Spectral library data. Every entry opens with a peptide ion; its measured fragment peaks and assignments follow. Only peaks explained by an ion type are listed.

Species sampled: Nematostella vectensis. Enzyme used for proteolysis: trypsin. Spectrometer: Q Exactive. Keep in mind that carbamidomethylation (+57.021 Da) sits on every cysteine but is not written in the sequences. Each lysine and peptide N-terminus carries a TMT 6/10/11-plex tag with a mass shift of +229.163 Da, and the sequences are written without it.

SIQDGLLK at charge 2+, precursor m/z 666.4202
1015.635   106 (y7)
956.558   193 (b7)
902.547   159 (y6)
885.521   78 (y6-NH3)
843.474   271 (b6)
815.478   110 (a6)
774.488   189 (y5)
730.390   168 (b5)
673.368   702 (b4)
659.463   609 (y4)
655.358   42 (b4-H2O)
602.441   54 (y3)
558.343   172 (b3)
489.358   228 (y2)
430.284   224 (b2)
402.290   149 (a2)
376.274   538 (y1)
317.201   383 (b1)
289.206   103 (a1)
230.169   1000 (whole tag)
Confidence in the match: high, 99%

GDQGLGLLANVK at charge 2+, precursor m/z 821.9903
983.563   105 (b8)
943.603   76 (y7)
870.477   141 (b7)
773.501   89 (y5)
757.395   155 (b6)
700.374   94 (b5)
672.380   88 (a5)
660.417   136 (y4)
589.379   114 (y3)
587.291   105 (b4)
530.272   83 (b3)
475.339   115 (y2)
402.213   347 (b2)
376.271   438 (y1)
287.187   58 (b1)
230.167   1000 (whole tag)
Confidence in the match: high, 99%